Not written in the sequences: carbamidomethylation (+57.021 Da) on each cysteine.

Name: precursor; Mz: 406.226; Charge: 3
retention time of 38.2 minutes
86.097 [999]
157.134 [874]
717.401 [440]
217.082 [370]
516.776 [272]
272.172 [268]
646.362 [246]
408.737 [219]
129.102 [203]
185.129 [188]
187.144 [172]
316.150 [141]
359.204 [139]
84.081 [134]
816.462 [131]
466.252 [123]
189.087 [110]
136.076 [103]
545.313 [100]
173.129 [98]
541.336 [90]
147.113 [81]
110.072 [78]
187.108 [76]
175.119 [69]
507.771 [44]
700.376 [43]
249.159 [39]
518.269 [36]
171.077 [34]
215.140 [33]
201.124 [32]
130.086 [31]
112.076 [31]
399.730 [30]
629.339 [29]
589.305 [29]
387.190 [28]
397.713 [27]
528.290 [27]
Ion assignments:
84.081 → immonium K-NH3
86.097 → immonium L/I
129.102 → y(1)-H2O
130.086 → y(1)-NH3
147.113 → y(1)
157.134 → a(2)
185.129 → b(2)
187.144 → int(IT-CO)
189.087 → int(TD-CO)
215.140 → int(IT)
217.082 → int(TD)
316.150 → int(TDV)
359.204 → y(6)++
387.190 → int(TDVA)
399.730 → y(7)-H2O++
408.737 → y(7)++
466.252 → y(8)++
507.771 → y(9)-H2O++
516.776 → y(9)++
528.290 → y(4)-NH3
545.313 → y(4)
629.339 → y(5)-NH3
646.362 → y(5)
700.376 → y(6)-NH3
717.401 → y(6)
816.462 → y(7)
Suggested sequence: AITDVATNQRK, firm, 99%
Mods: none; Order taken from the database: A1-I2, N8-R10

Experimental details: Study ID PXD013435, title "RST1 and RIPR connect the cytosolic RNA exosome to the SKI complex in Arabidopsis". Source species: Arabidopsis thaliana. Experimental condition: strain: Col-0; material: flower buds. For digestion, trypsin was used. Acquisition was done on Q Exactive.